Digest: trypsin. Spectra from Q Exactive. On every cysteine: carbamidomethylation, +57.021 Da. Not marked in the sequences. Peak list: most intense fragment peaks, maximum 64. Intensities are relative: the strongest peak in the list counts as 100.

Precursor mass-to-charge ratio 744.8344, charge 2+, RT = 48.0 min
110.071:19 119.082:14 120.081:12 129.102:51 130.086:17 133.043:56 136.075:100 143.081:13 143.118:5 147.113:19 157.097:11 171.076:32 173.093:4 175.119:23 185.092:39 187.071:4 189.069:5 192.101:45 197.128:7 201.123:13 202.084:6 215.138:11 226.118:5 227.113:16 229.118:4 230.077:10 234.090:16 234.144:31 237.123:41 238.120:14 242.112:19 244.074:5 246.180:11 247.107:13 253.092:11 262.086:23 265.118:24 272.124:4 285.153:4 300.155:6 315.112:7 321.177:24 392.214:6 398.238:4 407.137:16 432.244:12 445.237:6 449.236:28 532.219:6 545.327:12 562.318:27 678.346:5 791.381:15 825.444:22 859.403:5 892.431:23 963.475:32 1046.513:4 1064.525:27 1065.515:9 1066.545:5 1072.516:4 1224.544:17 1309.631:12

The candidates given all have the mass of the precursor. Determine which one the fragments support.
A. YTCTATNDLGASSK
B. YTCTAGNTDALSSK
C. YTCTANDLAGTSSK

Answer: A

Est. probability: 99%
What each peak is:
| m/z | ion |
|---|---|
| 136.075 | imm. Y |
| 133.043 | imm. C(cam) |
| 129.102 | y1-H2O |
| 237.123 | a2 |
| 963.475 | y10 |
| 234.144 | y2 |
| 449.236 | y5 |
| 1064.525 | y11 |
| 562.318 | y6 |
| 321.177 | y3 |
| 265.118 | b2 |
| 892.431 | y9 |
| 262.086 | internal-TC |
| 147.113 | y1 |
| 1224.544 | y12 |
| 130.086 | y1-NH3 |
| 407.137 | b3-H2O |
| 234.090 | internal-TC-CO |
| 791.381 | y8 |
| 201.123 | internal-DL-CO |
| 247.107 | b2-H2O |
| 230.077 | internal-ND |
| 202.084 | internal-ND-CO |
| 392.214 | y4 |
| 244.074 | internal-TC-H2O |
| 229.118 | internal-DL |
| 1046.513 | y11-H2O |
| 173.093 | internal-TA |